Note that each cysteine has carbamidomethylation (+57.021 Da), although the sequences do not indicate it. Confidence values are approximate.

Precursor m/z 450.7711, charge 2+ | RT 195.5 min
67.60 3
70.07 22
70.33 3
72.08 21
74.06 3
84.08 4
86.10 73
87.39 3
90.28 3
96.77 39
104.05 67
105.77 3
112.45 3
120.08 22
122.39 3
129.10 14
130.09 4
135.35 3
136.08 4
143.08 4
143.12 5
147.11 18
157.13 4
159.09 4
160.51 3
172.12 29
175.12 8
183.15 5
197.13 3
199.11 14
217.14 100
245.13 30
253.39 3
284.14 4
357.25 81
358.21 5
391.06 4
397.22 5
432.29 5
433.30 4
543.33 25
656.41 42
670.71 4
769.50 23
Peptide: MLLWPIK [0.99]
Modifications: none | Molecular formula: C45H73N9O8S | Theoretical neutral mass: 899.5303 Da | Error: -2.9 ppm | Matched intensity: 71% | Stretches of unproven order: P5-I6
Matched peaks:
67.60 3 ?
70.07 22 imm. P
70.33 3 ?
72.08 21 ?
74.06 3 ?
84.08 4 imm. K-NH3
86.10 73 imm. L/I
87.39 3 ?
90.28 3 ?
96.77 39 ?
104.05 67 imm. M
105.77 3 ?
112.45 3 ?
120.08 22 ?
122.39 3 ?
129.10 14 y1-H2O
130.09 4 y1-NH3
135.35 3 ?
136.08 4 ?
143.08 4 ?
143.12 5 ?
147.11 18 y1
157.13 4 ?
159.09 4 imm. W
160.51 3 ?
172.12 29 ?
175.12 8 ?
183.15 5 ?
197.13 3 ?
199.11 14 ?
217.14 100 a2
245.13 30 b2
253.39 3 ?
284.14 4 WP internal
357.25 81 y3
358.21 5 b3
391.06 4 ?
397.22 5 ?
432.29 5 ?
433.30 4 ?
543.33 25 y4
656.41 42 y5
670.71 4 ?
769.50 23 y6

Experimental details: The protein sample was treated with trypsin for digestion. Tandem mass spectra were obtained on Q Exactive by means of HCD fragmentation.